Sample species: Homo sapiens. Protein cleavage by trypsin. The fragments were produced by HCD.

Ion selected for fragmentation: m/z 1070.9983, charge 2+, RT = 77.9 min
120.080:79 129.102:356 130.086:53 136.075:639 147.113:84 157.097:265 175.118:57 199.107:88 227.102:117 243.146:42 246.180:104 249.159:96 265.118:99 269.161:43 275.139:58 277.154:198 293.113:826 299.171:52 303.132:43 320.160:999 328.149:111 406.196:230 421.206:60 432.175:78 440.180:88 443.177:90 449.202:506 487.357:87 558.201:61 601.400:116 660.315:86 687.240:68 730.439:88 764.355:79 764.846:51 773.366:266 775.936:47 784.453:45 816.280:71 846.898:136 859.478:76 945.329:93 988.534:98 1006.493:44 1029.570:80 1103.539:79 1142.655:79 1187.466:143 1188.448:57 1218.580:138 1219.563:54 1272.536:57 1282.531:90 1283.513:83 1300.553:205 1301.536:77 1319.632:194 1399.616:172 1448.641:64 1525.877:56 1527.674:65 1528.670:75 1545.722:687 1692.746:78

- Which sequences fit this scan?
  (carb)-IYEFPETDDEEENKLVK [99%]

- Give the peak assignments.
  147.113 y1
246.180 y2
487.357 y4
601.400 y5
730.439 y6
859.478 y7
988.534 y8
1103.539 y9
1218.580 y10
1319.632 y11
660.315 y11++
1545.722 y13
773.366 y13++
846.898 y14++
157.097 b1
320.160 b2
449.202 b3
130.086 y1-NH3
764.355 y13-H2O++
764.846 y13-NH3++
129.102 a1
421.206 a3
199.107 int. PE-CO
227.102 int. PE
243.146 int. NK
265.118 int. YE-CO
293.113 int. YE
328.149 int. PET
440.180 int. YEF
443.177 int. PETD
558.201 int. PETDD
687.240 int. PETDDE
120.080 immonium F
136.075 immonium Y